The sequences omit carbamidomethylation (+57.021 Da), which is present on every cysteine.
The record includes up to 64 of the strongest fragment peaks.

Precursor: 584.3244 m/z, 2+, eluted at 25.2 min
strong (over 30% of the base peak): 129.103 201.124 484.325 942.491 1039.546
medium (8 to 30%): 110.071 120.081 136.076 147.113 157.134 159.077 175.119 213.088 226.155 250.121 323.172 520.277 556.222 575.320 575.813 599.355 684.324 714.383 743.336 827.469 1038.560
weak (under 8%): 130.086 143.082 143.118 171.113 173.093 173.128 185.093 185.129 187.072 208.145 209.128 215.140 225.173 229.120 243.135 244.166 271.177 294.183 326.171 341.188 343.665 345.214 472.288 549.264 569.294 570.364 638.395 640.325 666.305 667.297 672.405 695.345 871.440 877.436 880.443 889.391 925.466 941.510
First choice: KPDLN[+0.9840]DPVLR
Chance of being right: 99%
Runners-up: nothing close
Molecular formula: C51H86N14O17 | Bonds covered: 8 of 9 | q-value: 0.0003 | Source protein: Cytochrome b6-f complex subunit 4 (petD, P56774) | Location: 6-15 | Neutral mass: 1166.634 Da
Fragment matches: y1+ = 175.119; int. PD-CO = 185.093; int. DL-CO = 201.124; b2-H2O+ = 208.145; b2-NH3+ = 209.128; int. PD = 213.088; b2+ = 226.155; int. DL = 229.120; y2-NH3+ = 271.177; b3-H2O+ = 323.172; int. PDL = 326.171; b3+ = 341.188; y4+ = 484.325; y9++ = 520.277; b5+ = 569.294; parent-H2O++ = 575.320; parent-NH3++ = 575.813; y5+ = 599.355; b6-H2O+ = 666.305; b6-NH3+ = 667.297; b6+ = 684.324; y6+ = 714.383; y7+ = 827.469; b8+ = 880.443; y8-NH3+ = 925.466; y8+ = 942.491; y9+ = 1039.546

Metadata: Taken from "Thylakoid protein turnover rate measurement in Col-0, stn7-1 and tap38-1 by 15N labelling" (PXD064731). The biological material was derived from Arabidopsis thaliana. Experimental condition: strain: Col-0; genotype: wild type; treatment: 15N metabolic labelling. Digested with trypsin. The spectra come from Orbitrap Exploris 240, and fragmentation was by HCD.